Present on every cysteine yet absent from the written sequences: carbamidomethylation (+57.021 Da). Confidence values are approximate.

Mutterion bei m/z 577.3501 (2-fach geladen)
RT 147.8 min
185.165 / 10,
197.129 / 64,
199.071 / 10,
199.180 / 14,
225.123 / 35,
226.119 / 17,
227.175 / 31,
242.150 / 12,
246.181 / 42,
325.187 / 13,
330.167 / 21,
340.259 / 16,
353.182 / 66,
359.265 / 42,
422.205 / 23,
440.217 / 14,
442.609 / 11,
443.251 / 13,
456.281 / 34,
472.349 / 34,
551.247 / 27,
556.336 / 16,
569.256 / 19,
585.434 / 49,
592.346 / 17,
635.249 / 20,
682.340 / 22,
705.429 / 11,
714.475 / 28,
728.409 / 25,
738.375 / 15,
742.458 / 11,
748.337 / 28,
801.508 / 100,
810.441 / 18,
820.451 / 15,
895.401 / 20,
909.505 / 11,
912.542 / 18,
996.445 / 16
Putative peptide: (pyro)-QLQSELLLVK [secure]
Elemental formula: C53H92N12O16
Precursor error: +8.9 ppm
Bond coverage: 7 of 9
Protein match: Pericentrin (PCNT, O95613)
Species: Homo sapiens
Order not shown by the fragments: Q1-L2, V9-K10
Fragment ions:
185.165 / 10 [?],
197.129 / 64 [a2],
199.071 / 10 [?],
199.180 / 14 [int LL-CO],
225.123 / 35 [b2],
226.119 / 17 [?],
227.175 / 31 [int LL],
242.150 / 12 [int LQ],
246.181 / 42 [y2],
325.187 / 13 [a3],
330.167 / 21 [int SEL],
340.259 / 16 [int LLL],
353.182 / 66 [b3],
359.265 / 42 [y3],
422.205 / 23 [b4-H2O],
440.217 / 14 [b4],
442.609 / 11 [?],
443.251 / 13 [int SELL],
456.281 / 34 [y8-H2O++],
472.349 / 34 [y4],
551.247 / 27 [b5-H2O],
556.336 / 16 [?],
569.256 / 19 [b5],
585.434 / 49 [y5],
592.346 / 17 [?],
635.249 / 20 [?],
682.340 / 22 [b6],
705.429 / 11 [?],
714.475 / 28 [y6],
728.409 / 25 [?],
738.375 / 15 [?],
742.458 / 11 [?],
748.337 / 28 [?],
801.508 / 100 [y7],
810.441 / 18 [?],
820.451 / 15 [?],
895.401 / 20 [?],
909.505 / 11 [?],
912.542 / 18 [y8-NH3],
996.445 / 16 [?]

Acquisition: In terms of species, the sample is from Homo sapiens. Recorded for this sample: run type: fraction series; material: cell lysate tryptic digest; method: 2D SCX-RP UHPLC-MS/MS, long gradients; fraction: SCX flow-through. The protease used was trypsin. The peptide ions were fragmented by HCD.